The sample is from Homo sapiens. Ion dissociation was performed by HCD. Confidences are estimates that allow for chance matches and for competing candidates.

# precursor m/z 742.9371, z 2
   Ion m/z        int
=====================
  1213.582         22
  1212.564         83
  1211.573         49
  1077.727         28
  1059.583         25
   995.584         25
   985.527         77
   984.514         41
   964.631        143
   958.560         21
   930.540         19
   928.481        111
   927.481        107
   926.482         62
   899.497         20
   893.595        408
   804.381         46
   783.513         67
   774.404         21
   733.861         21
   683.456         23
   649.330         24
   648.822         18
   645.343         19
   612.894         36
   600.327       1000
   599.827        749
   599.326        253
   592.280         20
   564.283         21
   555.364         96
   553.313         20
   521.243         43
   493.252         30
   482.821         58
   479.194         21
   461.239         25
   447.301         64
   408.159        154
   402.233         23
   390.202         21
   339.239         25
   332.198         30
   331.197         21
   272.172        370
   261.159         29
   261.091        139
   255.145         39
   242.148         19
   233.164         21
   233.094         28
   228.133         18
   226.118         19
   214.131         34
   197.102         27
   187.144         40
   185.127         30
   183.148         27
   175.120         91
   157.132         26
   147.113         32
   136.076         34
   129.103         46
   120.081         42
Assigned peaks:
y1: 175.120
y5: 555.364
y6: 683.456
y8: 893.595
y8²⁺: 447.301
y9: 964.631
y9²⁺: 482.821
y11²⁺: 612.894
b2: 261.091
b3: 408.159
b4: 521.243
b5: 592.280
a2: 233.094
a4: 493.252
a5: 564.283
int(FLA): 332.198
int(PLK): 339.239
int(EFL): 390.202
int(EFLA): 461.239
imm(F): 120.081
Peptide: MEFLAPLKPVAIR 99%
PTMs: none; Chemical formula: C70H117N17O16S; Theoretical neutral mass: 1483.8585 Da; Matched intensity: 28%; Bond coverage: 7 of 12; Observed mass: 1483.860 Da; Order taken from the database: M1-E2, P6-L7, P9-I12